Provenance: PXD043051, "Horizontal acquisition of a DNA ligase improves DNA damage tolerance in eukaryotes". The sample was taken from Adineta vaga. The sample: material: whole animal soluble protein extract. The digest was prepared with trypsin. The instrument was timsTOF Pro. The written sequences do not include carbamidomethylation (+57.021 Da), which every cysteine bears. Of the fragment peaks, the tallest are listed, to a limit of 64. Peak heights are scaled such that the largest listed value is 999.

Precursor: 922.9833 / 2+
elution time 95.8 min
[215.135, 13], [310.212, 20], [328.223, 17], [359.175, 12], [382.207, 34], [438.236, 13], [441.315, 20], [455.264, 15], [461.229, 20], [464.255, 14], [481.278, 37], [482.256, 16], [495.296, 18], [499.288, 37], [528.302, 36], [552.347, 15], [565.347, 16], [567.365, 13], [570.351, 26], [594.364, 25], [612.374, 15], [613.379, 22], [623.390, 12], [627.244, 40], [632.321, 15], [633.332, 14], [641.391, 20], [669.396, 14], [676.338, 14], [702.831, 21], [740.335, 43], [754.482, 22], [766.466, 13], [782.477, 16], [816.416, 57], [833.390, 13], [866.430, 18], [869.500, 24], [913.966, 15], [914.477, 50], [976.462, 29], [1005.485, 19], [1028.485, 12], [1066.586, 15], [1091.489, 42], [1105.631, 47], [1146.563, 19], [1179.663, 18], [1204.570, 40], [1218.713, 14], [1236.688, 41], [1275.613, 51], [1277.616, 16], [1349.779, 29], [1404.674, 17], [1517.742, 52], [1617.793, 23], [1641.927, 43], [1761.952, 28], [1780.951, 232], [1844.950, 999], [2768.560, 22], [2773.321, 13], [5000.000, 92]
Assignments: 627.244 -> y5; 740.335 -> y6 +L; 976.462 -> y8 +HV; 1091.489 -> y9 +D; 1204.570 -> y10 +L; 1275.613 -> y11 +A; 702.831 -> y12++ +E; 1517.742 -> y13 +I; 866.430 -> y15++ +TL; 328.223 -> b3 +ITL; 441.315 -> b4 +I; 570.351 -> b5 +E; 641.391 -> b6 +A; 754.482 -> b7 +L; 869.500 -> b8 +D; 1105.631 -> b10 +HV; 1218.713 -> b11 +L; 676.338 -> y6-CH4SO; 310.212 -> b3-H2O; 552.347 -> b5-H2O; 913.966 -> precursor-H2O++; 914.477 -> precursor-NH3++; 1844.950 -> precursor
Top hit: ITLIEALDHVLSMM[Oxidation]DK
Probability: 0.60
Runners-up: ITLIEALDHVLSM[Oxidation]MDK, probability 0.40
The fragments leave the site open.
Measured neutral mass: 1843.952 Da